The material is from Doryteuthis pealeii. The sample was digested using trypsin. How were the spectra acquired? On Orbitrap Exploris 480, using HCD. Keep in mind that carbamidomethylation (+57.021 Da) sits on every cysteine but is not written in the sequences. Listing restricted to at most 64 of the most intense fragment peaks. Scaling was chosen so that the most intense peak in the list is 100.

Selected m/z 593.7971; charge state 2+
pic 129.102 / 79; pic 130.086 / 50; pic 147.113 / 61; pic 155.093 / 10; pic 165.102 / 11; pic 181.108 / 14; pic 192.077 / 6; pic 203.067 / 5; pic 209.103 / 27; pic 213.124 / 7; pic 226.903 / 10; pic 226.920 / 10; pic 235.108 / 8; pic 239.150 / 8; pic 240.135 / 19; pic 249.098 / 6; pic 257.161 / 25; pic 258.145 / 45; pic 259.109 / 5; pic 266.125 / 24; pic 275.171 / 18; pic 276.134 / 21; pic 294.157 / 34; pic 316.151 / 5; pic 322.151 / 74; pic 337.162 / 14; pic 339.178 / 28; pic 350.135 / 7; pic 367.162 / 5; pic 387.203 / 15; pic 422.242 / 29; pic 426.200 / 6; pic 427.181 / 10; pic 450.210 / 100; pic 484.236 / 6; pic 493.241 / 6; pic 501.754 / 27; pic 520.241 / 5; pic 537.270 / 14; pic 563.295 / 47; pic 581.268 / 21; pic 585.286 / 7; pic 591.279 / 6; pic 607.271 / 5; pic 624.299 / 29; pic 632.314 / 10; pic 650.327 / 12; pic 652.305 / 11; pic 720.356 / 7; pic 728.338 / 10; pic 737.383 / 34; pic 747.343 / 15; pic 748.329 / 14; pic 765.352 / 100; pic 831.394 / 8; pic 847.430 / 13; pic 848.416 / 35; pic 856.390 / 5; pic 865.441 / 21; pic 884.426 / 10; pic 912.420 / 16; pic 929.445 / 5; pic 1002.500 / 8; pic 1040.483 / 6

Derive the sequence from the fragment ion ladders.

The precursor ion (m/z 593.7971, charge 2+) has a neutral mass of 1185.580 Da.

Start at 19.018 (water plus a proton) and follow the y series from the C-terminus:
y1 147.113: +128.095 = K
y2 275.171: +128.058 = Q
y3 422.242: +147.071 = F
y4 537.270: +115.028 = D
y5 624.299: +87.029 = S
y6 737.383: +113.084 = L/I
y7 865.441: +128.058 = Q
y8 1002.500: +137.059 = H
Gap from the last y ion to MH+: 184.09 = maybe P + S; order not shown

b ladder from the N-terminus, baseline proton = 1.007:
b? 322.151: +321.144 = a gap, left open
b? 450.210: +128.059 = Q
b? 563.295: +113.085 = L/I
b? 650.327: +87.032 = S
b? 765.352: +115.025 = D
b? 912.420: +147.068 = F
b? 1040.483: +128.063 = Q
The whole peptide (MH+ - H2O) lies 128.09 above the last b ion, matching K

So far the sequence reads [gap 184.09]HQLSDFQK, with masses in place of the unread parts. L stands for leucine or isoleucine, which have the same mass.

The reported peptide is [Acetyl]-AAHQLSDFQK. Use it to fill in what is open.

[Acetyl]-AA weighs 184.085, for the gap of 184.09.
Peptide mass: 1185.578 Da (calculated).

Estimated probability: 0.99
Fragment assignments: y1 = 147.113, y2 = 275.171, y3 = 422.242, y4 = 537.270, y5 = 624.299, y6 = 737.383, y7 = 865.441, y8 = 1002.500, y8++ = 501.754, b3 = 322.151, b4 = 450.210, b5 = 563.295, b6 = 650.327, b7 = 765.352, b8 = 912.420, b9 = 1040.483, y1-H2O = 129.102, y1-NH3 = 130.086, y2-H2O = 257.161, y2-NH3 = 258.145, y4-NH3 = 520.241, y5-NH3 = 607.271, y6-NH3 = 720.356, y7-H2O = 847.430, y7-NH3 = 848.416, y8-NH3++ = 493.241, b6-H2O = 632.314, b7-H2O = 747.343, b7-NH3 = 748.329, a3 = 294.157, a8 = 884.426, precursor-NH3++ = 585.286, int. AH-CO = 181.108, int. SD = 203.067, int. AH = 209.103, int. HQ = 266.125, int. FQ = 276.134, int. LSD = 316.151, int. AHQ = 337.162, int. SDF = 350.135